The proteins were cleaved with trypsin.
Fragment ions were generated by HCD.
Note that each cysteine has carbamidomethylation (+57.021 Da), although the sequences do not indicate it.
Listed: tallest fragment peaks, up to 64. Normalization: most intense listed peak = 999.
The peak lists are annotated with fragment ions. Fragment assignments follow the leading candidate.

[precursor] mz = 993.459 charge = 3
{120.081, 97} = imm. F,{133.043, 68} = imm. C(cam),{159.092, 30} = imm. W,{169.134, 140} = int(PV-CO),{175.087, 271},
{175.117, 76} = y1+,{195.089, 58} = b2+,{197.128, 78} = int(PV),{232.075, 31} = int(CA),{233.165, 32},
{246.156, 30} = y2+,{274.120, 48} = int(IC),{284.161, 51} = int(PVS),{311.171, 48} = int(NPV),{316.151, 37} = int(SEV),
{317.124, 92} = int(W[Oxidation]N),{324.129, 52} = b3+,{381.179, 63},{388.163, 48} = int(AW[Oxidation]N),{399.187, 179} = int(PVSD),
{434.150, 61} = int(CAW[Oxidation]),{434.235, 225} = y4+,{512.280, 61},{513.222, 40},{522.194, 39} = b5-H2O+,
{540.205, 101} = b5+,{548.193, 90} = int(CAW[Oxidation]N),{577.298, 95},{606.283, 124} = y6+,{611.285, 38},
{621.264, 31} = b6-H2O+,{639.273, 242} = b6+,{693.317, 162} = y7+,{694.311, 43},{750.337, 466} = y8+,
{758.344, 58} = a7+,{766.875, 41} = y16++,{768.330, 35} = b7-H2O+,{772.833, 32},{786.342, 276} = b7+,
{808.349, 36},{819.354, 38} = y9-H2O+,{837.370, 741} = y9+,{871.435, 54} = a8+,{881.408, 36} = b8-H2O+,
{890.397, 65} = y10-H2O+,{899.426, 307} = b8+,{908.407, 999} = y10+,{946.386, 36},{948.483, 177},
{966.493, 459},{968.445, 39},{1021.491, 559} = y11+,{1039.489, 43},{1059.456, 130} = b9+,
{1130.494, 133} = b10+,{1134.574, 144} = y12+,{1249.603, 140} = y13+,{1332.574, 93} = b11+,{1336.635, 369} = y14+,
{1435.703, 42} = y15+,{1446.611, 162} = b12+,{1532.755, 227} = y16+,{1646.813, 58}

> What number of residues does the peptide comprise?
It contains 28 residues.

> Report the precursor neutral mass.
Neutral mass = 3 × (m/z − 1.00728) = 2977.355 Da.

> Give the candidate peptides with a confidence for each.
GHESEVFICAW[Oxidation]NPVSDLLASGSGDSTAR
P(correct): 0.90

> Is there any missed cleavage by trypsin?
Zero missed sites.

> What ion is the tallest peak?
The peak at m/z 908.407 belongs to y10+, i.e. the last 10 residues (ASGSGDSTAR), charge 1+.

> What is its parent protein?
F-box-like/WD repeat-containing protein TBL1X (Tbl1x, Q9QXE7), residues 180 to 207 (shared; other genes: 1).

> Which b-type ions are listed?
b2, b3, b5, b6, b7, b8, b9, b10, b11 and b12.